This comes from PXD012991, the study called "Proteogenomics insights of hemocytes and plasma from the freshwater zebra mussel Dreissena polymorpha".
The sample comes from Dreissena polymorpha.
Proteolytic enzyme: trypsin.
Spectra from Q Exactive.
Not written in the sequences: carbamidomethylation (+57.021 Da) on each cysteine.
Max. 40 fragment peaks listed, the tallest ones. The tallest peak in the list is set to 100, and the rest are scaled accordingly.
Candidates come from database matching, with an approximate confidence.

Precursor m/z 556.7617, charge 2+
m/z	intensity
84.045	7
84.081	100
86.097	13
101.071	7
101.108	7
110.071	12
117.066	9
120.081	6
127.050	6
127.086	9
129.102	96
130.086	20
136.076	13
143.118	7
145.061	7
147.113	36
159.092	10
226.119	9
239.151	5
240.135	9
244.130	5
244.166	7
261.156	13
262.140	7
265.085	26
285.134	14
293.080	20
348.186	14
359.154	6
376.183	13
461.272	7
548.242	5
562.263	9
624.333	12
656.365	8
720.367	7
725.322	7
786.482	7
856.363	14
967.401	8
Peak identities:
- 147.113: y1
- 262.140: y2
- 376.183: y3
- 562.263: y4
- 725.322: y5
- 856.363: y6
- 129.102: y1-H2O
- 130.086: y1-NH3
- 244.130: y2-H2O
- 359.154: y3-NH3
- 967.401: y7-NH3
- 239.151: b2-H2O
- 240.135: b2-NH3
- 101.108: a1
- 84.045: imm Q-NH3
- 84.081: imm K-NH3
- 101.071: imm Q
- 136.076: imm Y
- 159.092: imm W
Matches:
- KQMYWNDK: 99%
Modifications: none
Elemental formula: C50H73N13O14S
Monoisotopic mass: 1111.5121 Da
Share of listed intensity explained: 63%
Backbone bonds with an ion: 6 of 7
Organism: Dreissena polymorpha
Precursor neutral mass: 1111.509 Da
Termini: one end was not made by the enzyme
Order not shown by the fragments: K1-Q2